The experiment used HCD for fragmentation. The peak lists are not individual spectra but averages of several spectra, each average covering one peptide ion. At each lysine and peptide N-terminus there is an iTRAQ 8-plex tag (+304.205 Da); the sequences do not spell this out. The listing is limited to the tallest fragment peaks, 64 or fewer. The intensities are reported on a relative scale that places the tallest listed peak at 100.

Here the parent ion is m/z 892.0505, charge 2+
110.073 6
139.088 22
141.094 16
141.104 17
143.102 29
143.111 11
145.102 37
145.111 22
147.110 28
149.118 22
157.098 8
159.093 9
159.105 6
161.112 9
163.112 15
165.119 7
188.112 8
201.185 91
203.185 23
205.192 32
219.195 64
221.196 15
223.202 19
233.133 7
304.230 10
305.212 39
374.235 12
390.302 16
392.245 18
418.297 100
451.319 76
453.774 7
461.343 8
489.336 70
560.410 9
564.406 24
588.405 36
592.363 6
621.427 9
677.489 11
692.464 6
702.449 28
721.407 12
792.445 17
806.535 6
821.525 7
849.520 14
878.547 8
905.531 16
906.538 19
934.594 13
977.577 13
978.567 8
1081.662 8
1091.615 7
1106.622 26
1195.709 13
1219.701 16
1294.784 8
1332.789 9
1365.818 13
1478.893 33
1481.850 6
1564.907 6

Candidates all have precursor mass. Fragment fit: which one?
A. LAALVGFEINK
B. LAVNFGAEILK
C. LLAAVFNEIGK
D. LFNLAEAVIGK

B, that is, LAVNFGAEILK. Matched b and y ions per candidate: 6 for A, 19 for B, 5 for C and 5 for D.

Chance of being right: 99%
Peak assignments:
y1 +K	451.32
y2 +L	564.41
y3 +I	677.49
y4 +E	806.54
y6 +GA	934.59
y7 +F	1081.66
y8 +N	1195.71
y9 +V	1294.78
y10 +A	1365.82
b1 +L	418.30
b2 +A	489.34
b3 +V	588.41
b4 +N	702.45
b5 +F	849.52
b6 +G	906.54
b7 +A	977.58
b8 +E	1106.62
b9 +I	1219.70
b10 +L	1332.79
a1	390.30
a2	461.34
a3	560.41
a5	821.53
a6	878.55
intact tag	305.21
b7 isotope	978.57